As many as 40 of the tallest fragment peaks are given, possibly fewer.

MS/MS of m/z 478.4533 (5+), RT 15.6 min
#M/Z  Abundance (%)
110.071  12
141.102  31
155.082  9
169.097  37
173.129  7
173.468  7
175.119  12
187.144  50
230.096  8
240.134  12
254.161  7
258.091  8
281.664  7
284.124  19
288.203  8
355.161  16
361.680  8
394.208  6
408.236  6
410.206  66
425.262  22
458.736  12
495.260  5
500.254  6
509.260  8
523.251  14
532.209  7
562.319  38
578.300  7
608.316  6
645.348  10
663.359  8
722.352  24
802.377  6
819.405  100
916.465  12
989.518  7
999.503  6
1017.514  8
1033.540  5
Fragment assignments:
- y1 +R, 175.119
- y2 +I, 288.203
- y3 +H, 425.262
- y4 +H, 562.319
- y4++, 281.664
- y5 +C(+57.02), 722.352
- y5++, 361.680
- y6 +P, 819.405
- y6++, 410.206
- y8 +TI, 1033.540
- b2 +AP, 169.097
- b3 +A, 240.134
- b5 +PG, 394.208
- b6 +E, 523.251
- b12++, 578.300
- y3-NH3, 408.236
- y6-NH3, 802.377
- a2, 141.102
- a6, 495.260
- int. PG, 155.082
- int. PC(+57.02)-CO, 230.096
- int. PR, 254.161
- int. PC(+57.02), 258.091
- int. PGE, 284.124
- int. APGE, 355.161
- int. PC(+57.02)HH, 532.209
- int. PGEAPR, 608.316
- int. PRPPNT, 663.359
- Imm-H, 110.071
Best candidate: APAPGEAPRPPNTVTIPC(+57.02)HHIR
Est. probability: 0.99
Modifications: carbamidomethylation on C18
Precursor error: +0.9 ppm
Backbone bonds with an ion: 12 of 21
Species: Chaetomium thermophilum
Observed mass: 2387.230 Da

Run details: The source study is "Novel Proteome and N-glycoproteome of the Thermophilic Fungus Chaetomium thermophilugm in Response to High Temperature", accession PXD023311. The sample was prepared from Thermochaetoides thermophila. The sample: strain: CGMCC 3.17990; material: mycelium; medium: CCM medium; time: 3 days growth; temperature: 30, 50 and 55 °C mixed in one TMT set; fraction: 4. For digestion, trypsin was used. Spectra were recorded on Q Exactive Plus using HCD fragmentation.